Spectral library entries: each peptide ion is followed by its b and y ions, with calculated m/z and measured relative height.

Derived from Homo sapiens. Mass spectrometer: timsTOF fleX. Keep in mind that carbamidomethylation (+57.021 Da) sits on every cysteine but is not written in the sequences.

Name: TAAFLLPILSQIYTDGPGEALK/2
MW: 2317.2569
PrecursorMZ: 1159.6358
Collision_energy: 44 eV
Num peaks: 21
260.197 40 y2
331.234 29 y3
391.198 39 b4
460.277 35 y4
504.282 51 b5
614.351 36 y6
617.366 100 b6
671.372 56 y7
714.419 29 b7
786.399 31 y8
827.503 28 b8
887.447 31 y9
940.587 16 b9
1027.619 33 b10
1050.510 34 y10
1155.677 22 b11
1163.594 31 y11
1268.761 19 b12
1291.653 8 y12
1378.685 27 y13
1431.825 23 b13

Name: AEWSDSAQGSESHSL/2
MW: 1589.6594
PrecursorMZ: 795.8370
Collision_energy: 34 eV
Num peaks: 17
356.193 35 y3
387.166 61 b3
443.225 68 y4
474.198 68 b4
572.267 48 y5
589.225 21 b5
659.299 19 y6
676.257 36 b6
716.321 100 y7
747.294 31 b7
844.380 71 y8
875.353 75 b8
915.417 53 y9
932.374 46 b9
1002.449 23 y10
1117.476 66 y11
1204.508 17 y12

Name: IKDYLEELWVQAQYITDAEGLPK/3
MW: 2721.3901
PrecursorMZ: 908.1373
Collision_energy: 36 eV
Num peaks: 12
244.166 43 y2
414.271 46 y4
595.808 48 b9²⁺
717.367 40 y13²⁺
744.890 100 b12²⁺
808.920 59 b13²⁺
830.425 36 y8
943.509 25 y9
1183.581 29 b20²⁺
1190.609 57 b9
1289.678 17 b10
1433.727 38 y13

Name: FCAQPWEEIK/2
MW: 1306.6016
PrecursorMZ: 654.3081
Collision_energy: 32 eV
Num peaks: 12
308.106 87 b2
379.143 40 b3
389.239 72 y3
507.202 71 b4
518.282 45 y4
704.361 33 y5
801.414 100 y6
919.377 25 b7
929.473 36 y7
1000.510 56 y8
1160.541 56 y9
1161.503 34 b9

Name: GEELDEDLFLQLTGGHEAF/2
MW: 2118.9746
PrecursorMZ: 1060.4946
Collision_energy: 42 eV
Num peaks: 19
316.114 87 b3
429.198 82 b4
503.225 79 y4
544.225 66 b5
560.246 25 y5
617.268 74 y6
673.268 57 b6
718.315 62 y7
788.294 47 b7
831.400 100 y8
901.379 88 b8
959.458 56 y9
1048.447 38 b9
1072.542 49 y10
1161.531 59 b10
1219.611 53 y11
1289.590 33 b11
1447.722 92 y13
1691.791 81 y15

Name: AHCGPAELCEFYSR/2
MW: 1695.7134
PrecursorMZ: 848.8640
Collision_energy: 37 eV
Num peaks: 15
369.134 100 b3
425.214 74 y3
426.155 89 b4
523.208 25 b5
572.283 81 y4
594.245 45 b6
701.325 57 y5
723.288 55 b7
836.372 26 b8
861.356 54 y6
974.440 76 y7
996.403 13 b9
1271.573 48 y10
1328.594 19 y11
1488.625 53 y12